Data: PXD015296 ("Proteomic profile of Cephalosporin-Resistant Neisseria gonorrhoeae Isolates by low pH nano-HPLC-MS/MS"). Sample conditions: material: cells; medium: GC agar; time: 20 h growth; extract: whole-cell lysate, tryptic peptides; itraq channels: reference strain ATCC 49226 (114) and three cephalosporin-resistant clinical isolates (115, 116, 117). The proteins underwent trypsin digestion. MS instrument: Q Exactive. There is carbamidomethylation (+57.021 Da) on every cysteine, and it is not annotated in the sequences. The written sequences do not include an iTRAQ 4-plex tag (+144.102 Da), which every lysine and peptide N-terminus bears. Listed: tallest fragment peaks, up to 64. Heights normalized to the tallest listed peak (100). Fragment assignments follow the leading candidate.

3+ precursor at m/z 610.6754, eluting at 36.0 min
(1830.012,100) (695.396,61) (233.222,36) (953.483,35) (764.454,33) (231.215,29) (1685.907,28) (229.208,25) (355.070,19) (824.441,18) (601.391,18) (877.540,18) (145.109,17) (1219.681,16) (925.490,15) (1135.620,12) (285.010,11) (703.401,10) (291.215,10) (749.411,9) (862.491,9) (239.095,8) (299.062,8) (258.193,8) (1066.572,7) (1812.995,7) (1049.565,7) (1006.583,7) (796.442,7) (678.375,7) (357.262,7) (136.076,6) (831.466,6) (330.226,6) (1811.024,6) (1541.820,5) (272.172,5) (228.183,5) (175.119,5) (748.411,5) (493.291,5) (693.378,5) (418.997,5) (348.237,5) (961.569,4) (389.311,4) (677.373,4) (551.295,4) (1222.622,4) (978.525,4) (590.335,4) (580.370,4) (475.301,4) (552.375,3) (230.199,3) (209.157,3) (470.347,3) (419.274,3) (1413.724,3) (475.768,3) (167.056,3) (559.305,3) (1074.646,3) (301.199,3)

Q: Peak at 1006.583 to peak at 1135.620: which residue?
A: With a residue mass of 129.043, glutamate (E) matches the gap of 129.037.

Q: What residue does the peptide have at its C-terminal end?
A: Arginine [R].

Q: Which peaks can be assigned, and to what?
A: y1 = 175.119 | y2 = 272.172 | y4 = 601.391 | y4^2 = 301.199 | y5 = 764.454 | y6 = 877.540 | y7 = 1006.583 | y8 = 1135.620 | y10 = 1413.724 | b1^2 = 209.157 | b2 = 580.370 | b3 = 695.396 | b4 = 824.441 | b5 = 953.483 | b6 = 1066.572 | y8-H2O^2 = 559.305 | b3-NH3 = 678.375 | b9-NH3 = 1541.820 | a1 = 389.311 | a2 = 552.375 | a4 = 796.442 | a5 = 925.490 | precursor = 1830.012 | int. YGK = 493.291 | imm Y = 136.076 | cleaved tag = 145.109

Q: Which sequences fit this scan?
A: KYDEELYGKPR (very strong, 99%)

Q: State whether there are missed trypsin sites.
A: Count: 1. Location: after K1.

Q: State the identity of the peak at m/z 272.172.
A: Peak m/z 272.172 -> y2: the last 2 residues (PR), charge 1+.